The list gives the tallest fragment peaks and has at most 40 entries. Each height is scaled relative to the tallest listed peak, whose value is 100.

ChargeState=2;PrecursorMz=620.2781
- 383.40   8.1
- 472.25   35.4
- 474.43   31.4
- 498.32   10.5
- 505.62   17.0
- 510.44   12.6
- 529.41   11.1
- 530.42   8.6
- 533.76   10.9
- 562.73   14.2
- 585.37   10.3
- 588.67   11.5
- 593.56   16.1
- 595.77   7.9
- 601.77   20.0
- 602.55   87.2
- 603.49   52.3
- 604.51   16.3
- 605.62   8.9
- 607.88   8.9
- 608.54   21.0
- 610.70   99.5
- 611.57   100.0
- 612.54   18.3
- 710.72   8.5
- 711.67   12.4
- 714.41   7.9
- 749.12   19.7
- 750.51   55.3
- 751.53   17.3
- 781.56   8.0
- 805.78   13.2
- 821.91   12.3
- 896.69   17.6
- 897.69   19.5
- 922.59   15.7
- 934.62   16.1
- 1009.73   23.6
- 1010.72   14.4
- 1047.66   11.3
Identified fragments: 474.43 [y4], 603.49 [y5 +E], 750.51 [y6 +F], 922.59 [y8 +GD], 1009.73 [y9 +S], 505.62 [y9++], 472.25 [b5-H2O], 1047.66 [b10-H2O], 611.57 [precursor-H2O++], 604.51 [y5 13C], 751.53 [y6 13C], 1010.72 [y9 13C]
Sequence: ETSGDFEDALR [confident, 99%]
Modified residues: none
Mass error: +0.1 ppm
Matched intensity: 43%
Backbone bonds with an ion: 5 of 10
Precursor neutral mass: 1238.542 Da
Order not fixed by the main ion series: E1-T2, G4-D5, D8-R11

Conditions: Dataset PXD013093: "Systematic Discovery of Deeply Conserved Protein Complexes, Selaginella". The sample material stems from Selaginella moellendorffii. Native extract in Tris/NaCl/NP40 buffer; SEC or triple-column ion exchange (PolyWax, PolyWax, PolyCAT) HPLC fractionation; SP3 or ultrafiltration buffer exchange, reduction/alkylation, trypsin digest, C18 desalting; 75 min data-dependent LC-MS/MS on Orbitrap Fusion/Lumos. Sample conditions: run type: fraction series; material: green tissue; extract: native protein extract, size exclusion chromatography; fraction: SEC fraction 03. The proteins had been digested by trypsin. Measured on Orbitrap Fusion Lumos. Fragment tolerance: 0.5 m/z.